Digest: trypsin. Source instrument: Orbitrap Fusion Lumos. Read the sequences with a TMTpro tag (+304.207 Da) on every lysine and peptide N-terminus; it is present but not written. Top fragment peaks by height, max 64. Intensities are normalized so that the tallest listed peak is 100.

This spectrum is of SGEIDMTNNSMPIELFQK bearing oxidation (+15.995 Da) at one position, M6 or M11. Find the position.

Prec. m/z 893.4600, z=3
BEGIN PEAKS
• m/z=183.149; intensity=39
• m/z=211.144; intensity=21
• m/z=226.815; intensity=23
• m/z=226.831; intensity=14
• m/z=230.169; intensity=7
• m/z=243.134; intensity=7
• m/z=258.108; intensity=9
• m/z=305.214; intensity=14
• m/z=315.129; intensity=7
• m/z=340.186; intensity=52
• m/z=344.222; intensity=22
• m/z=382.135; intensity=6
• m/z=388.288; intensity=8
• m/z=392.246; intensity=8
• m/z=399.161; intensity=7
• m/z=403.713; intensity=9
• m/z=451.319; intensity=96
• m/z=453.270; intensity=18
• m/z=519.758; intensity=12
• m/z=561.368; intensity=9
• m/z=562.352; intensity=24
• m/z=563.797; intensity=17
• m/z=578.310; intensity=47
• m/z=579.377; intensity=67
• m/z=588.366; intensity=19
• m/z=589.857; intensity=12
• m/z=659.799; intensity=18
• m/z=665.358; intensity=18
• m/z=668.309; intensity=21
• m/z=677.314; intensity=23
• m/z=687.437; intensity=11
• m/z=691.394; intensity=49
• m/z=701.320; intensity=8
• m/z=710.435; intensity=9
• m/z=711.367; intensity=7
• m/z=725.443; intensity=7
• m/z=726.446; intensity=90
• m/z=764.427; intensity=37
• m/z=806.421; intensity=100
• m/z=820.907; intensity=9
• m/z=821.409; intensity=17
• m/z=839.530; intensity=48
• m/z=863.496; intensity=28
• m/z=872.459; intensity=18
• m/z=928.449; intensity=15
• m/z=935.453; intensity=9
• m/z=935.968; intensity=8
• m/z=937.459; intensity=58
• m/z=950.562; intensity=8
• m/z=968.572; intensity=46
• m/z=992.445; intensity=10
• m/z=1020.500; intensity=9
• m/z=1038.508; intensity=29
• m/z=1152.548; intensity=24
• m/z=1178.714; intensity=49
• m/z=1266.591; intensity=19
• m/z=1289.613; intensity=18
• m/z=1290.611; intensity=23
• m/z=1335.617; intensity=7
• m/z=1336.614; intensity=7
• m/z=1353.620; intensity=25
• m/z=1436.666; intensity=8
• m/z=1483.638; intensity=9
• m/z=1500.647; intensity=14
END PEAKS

The position is M11, as in SGEIDMTNNSM[Oxidation]PIELFQK. Agreement with b_6 at 937.459, b_7 at 1038.508 and b_10 at 1353.620 is found for M11 but not for M6.

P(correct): 0.99
Peak assignments: b_5 806.421, y_1 451.319, y_3 726.446, y_2 579.377, b_6 937.459, internal PIE 340.186, b_4 691.394, y_7 1178.714, y_4 839.530, b_3 578.310, y_5 968.572, internal PI-CO 183.149, b_7 1038.508, b_10 1353.620, y_2-NH3 562.352, b_8 1152.548, internal PI 211.144, b_9 1266.591, internal PIEL 453.270, b_11 1500.647, whole tag 305.214, y_7^2 589.857, b_7-H2O 1020.500, y_2-H2O 561.368, b_11-NH3 1483.638, y_5-H2O 950.562, b_11-CH4SO 1436.666, b_1 392.246, b_10-H2O M+1 1336.614, internal EI 243.134, b_10-H2O 1335.617